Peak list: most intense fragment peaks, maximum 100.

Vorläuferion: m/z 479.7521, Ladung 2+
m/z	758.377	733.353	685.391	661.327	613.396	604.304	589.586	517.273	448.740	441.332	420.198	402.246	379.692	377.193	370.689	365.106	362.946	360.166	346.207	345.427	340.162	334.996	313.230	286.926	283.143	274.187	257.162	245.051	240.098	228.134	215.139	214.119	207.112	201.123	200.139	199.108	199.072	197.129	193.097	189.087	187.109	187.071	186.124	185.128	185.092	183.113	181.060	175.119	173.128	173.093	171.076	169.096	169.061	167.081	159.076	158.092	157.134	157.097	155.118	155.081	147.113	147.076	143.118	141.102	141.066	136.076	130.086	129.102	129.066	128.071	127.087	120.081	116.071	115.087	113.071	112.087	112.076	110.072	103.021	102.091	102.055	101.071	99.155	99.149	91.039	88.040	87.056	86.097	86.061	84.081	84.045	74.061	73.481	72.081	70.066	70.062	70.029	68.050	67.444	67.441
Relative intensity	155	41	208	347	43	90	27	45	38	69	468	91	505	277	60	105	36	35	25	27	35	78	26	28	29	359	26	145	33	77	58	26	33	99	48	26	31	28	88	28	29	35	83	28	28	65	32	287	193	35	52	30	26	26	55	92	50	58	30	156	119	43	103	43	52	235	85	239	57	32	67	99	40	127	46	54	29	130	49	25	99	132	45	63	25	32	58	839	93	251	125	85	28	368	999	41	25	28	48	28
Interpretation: LSPGSDQVR
Assignment confidence: firm, 99%
Calculated mass: 957.4880 Da | Precursor mass error: +1.8 ppm | Share of listed intensity explained: 52% | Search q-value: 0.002 | Cleavage: one end was not made by the enzyme
Annotated peaks: P immonium (70.066), L/I immonium (86.097), y7++ (379.692), V immonium (72.081), y2 (274.187), y6 (661.327), y1 (175.119), a2 (173.128), internal PG (155.081), y7 (758.377), Q immonium (101.071), Q-NH3 immonium (84.045), b2 (201.123), y1-NH3 (158.092), y3 (402.246), y5 (604.304), internal QV (228.134), internal PG-CO (127.087), b2-H2O (183.113), y7-H2O++ (370.689), internal SP-CO (157.097), R-NH3 immonium (112.087), internal QV-CO (200.139), y4 (517.273), D immonium (88.040), internal SP (185.092), internal SP-H2O (167.081), y2-NH3 (257.162)

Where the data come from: The proteins had been digested by trypsin. Ions fragmented via HCD.